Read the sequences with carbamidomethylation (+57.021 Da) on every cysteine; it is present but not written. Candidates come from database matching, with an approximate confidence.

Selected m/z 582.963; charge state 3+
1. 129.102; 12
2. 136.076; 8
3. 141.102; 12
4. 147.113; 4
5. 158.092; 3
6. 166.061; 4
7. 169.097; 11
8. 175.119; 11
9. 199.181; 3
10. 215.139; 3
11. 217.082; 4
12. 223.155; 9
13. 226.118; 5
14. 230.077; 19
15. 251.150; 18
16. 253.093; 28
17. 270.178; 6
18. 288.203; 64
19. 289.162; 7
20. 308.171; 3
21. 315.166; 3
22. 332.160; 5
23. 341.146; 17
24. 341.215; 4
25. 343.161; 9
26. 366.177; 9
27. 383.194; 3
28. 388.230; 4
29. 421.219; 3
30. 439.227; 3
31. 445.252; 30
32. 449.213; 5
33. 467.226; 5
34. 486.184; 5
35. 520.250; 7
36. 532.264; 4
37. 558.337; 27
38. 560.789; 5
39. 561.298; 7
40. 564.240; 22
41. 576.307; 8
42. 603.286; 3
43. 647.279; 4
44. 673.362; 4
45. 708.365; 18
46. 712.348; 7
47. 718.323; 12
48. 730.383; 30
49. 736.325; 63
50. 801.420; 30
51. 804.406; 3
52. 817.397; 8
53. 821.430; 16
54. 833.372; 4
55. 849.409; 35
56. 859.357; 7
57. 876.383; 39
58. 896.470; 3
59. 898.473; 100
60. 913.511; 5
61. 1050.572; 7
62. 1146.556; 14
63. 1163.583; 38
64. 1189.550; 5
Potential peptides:
* HIGPDTDIPAGDIGVGGR (prob. 99%)
Modified residues: none
Formula: C74H119N23O26
Calculated mass: 1745.8697 Da
Matched intensity: 52%
Cleavages seen: 13 of 17
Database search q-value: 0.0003
Source protein: Glutamate dehydrogenase (NEMVEDRAFT_v1g169502, A7SE06)
Organism: Nematostella vectensis
Measured neutral mass: 1745.867 Da
Order taken from the database: H1-I2, P4-D5, T6-D7
Annotation:
1. 129.102; 12 [unassigned]
2. 136.076; 8 [unassigned]
3. 141.102; 12 [int. PA-CO]
4. 147.113; 4 [unassigned]
5. 158.092; 3 [y_1-NH3]
6. 166.061; 4 [unassigned]
7. 169.097; 11 [int. PA]
8. 175.119; 11 [y_1]
9. 199.181; 3 [unassigned]
10. 215.139; 3 [unassigned]
11. 217.082; 4 [int. DT]
12. 223.155; 9 [a_2]
13. 226.118; 5 [int. PAG]
14. 230.077; 19 [unassigned]
15. 251.150; 18 [b_2]
16. 253.093; 28 [unassigned]
17. 270.178; 6 [int. IGV]
18. 288.203; 64 [unassigned]
19. 289.162; 7 [y_3]
20. 308.171; 3 [b_3]
21. 315.166; 3 [unassigned]
22. 332.160; 5 [unassigned]
23. 341.146; 17 [int. PAGD]
24. 341.215; 4 [unassigned]
25. 343.161; 9 [int. GDIG]
26. 366.177; 9 [unassigned]
27. 383.194; 3 [int. IGPD]
28. 388.230; 4 [y_4]
29. 421.219; 3 [unassigned]
30. 439.227; 3 [unassigned]
31. 445.252; 30 [y_5]
32. 449.213; 5 [unassigned]
33. 467.226; 5 [unassigned]
34. 486.184; 5 [unassigned]
35. 520.250; 7 [b_5]
36. 532.264; 4 [unassigned]
37. 558.337; 27 [y_6]
38. 560.789; 5 [unassigned]
39. 561.298; 7 [unassigned]
40. 564.240; 22 [unassigned]
41. 576.307; 8 [unassigned]
42. 603.286; 3 [b_6-H2O]
43. 647.279; 4 [unassigned]
44. 673.362; 4 [y_7]
45. 708.365; 18 [unassigned]
46. 712.348; 7 [unassigned]
47. 718.323; 12 [unassigned]
48. 730.383; 30 [y_8]
49. 736.325; 63 [b_7]
50. 801.420; 30 [y_9]
51. 804.406; 3 [unassigned]
52. 817.397; 8 [unassigned]
53. 821.430; 16 [unassigned]
54. 833.372; 4 [unassigned]
55. 849.409; 35 [b_8]
56. 859.357; 7 [unassigned]
57. 876.383; 39 [unassigned]
58. 896.470; 3 [unassigned]
59. 898.473; 100 [y_10]
60. 913.511; 5 [unassigned]
61. 1050.572; 7 [unassigned]
62. 1146.556; 14 [unassigned]
63. 1163.583; 38 [unassigned]
64. 1189.550; 5 [b_12]

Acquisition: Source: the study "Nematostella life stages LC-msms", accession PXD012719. Taxonomy: Nematostella vectensis. Proteolytic enzyme: trypsin. Instrument for these spectra: Q Exactive. Note that fragments of known charge are reported as if singly charged.